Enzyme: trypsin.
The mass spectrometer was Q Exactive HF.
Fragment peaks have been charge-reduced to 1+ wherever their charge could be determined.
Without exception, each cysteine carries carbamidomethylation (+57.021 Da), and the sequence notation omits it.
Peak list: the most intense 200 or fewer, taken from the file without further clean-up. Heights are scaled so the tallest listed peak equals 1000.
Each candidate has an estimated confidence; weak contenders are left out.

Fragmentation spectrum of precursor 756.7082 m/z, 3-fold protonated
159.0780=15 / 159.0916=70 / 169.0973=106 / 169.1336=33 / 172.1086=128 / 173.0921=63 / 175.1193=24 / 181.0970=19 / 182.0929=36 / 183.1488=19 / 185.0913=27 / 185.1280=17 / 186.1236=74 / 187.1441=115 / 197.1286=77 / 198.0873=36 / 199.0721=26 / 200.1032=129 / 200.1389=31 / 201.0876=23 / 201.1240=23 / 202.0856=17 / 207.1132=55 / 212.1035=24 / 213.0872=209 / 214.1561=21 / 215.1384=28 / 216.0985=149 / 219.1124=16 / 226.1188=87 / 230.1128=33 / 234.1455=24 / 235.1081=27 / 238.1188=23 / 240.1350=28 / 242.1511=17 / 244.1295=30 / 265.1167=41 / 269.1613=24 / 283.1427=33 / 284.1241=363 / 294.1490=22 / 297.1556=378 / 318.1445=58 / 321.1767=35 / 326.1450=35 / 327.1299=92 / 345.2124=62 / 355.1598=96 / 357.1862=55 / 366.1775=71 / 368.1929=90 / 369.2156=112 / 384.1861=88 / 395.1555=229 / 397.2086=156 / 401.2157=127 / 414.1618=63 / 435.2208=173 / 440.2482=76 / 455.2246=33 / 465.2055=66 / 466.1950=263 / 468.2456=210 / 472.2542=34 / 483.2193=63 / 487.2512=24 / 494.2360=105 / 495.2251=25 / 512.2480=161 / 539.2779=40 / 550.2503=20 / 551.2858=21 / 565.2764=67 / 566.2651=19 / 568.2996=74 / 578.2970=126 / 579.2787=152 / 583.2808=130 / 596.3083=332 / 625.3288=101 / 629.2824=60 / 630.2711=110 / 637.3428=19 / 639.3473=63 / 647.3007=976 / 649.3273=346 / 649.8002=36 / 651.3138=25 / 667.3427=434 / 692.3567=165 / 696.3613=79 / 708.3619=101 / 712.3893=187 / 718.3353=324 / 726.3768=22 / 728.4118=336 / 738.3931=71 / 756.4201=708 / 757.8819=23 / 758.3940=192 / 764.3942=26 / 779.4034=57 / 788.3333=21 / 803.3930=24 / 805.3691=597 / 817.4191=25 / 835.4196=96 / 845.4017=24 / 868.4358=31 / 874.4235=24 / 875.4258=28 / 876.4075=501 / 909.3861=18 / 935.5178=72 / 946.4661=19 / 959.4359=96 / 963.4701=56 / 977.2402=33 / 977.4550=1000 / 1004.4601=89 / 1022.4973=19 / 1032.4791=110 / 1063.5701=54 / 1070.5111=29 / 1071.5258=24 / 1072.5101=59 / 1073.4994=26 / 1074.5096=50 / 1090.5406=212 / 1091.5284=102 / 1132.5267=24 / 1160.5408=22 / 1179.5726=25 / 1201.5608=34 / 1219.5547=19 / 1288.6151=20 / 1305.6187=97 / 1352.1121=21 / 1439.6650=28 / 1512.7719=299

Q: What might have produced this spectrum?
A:
- QAPDAIAPAQSQITASAPDNSSK, probability 0.99

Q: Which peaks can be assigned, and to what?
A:
internal AS: 159.0780
internal AP: 169.0973
a(2): 172.1086
internal TA: 173.0921
b(2)-H2O: 182.0929
internal PD-CO: 185.0913
internal AI: 185.1280
internal IT-CO: 187.1441
internal IT-H2O: 197.1286
internal QS-H2O: 198.0873
b(2): 200.1032
internal ASA-H2O: 212.1035
internal PD: 213.0872
internal QI-CO: 214.1561
internal IT: 215.1384
internal QS: 216.0985
internal ASA: 230.1128
y(2): 234.1455
internal APA: 240.1350
internal QI: 242.1511
a(3): 269.1613
internal APD: 284.1241
b(3): 297.1556
y(3): 321.1767
internal PDN: 327.1299
internal APDA: 355.1598
internal APAQ: 368.1929
internal PAQS: 384.1861
b(4)-NH3: 395.1555
internal PDAI: 397.2086
internal PDNS: 414.1618
y(4): 435.2208
a(5): 455.2246
b(5)-H2O: 465.2055
b(5)-NH3: 466.1950
internal PDAIA: 468.2456
b(5): 483.2193
internal PAQSQ: 512.2480
y(5): 550.2503
b(6)-H2O: 578.2970
b(6)-NH3: 579.2787
b(6): 596.3083
internal PAQSQI: 625.3288
y(6)-H2O: 629.2824
y(6)-NH3: 630.2711
a(7): 639.3473
y(6): 647.3007
b(7)-H2O: 649.3273
b(7): 667.3427
y(7): 718.3353
b(8): 764.3942
y(8): 805.3691
b(9)-H2O: 817.4191
y(9): 876.4075
b(10)-NH3: 946.4661
y(10)-H2O: 959.4359
y(10): 977.4550
y(11): 1090.5406
y(12)-NH3: 1201.5608
y(13)-NH3: 1288.6151
y(13): 1305.6187

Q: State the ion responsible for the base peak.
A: The peak at m/z 977.4550 is assigned to y(10), which represents the last 10 residues (TASAPDNSSK), charge 1+.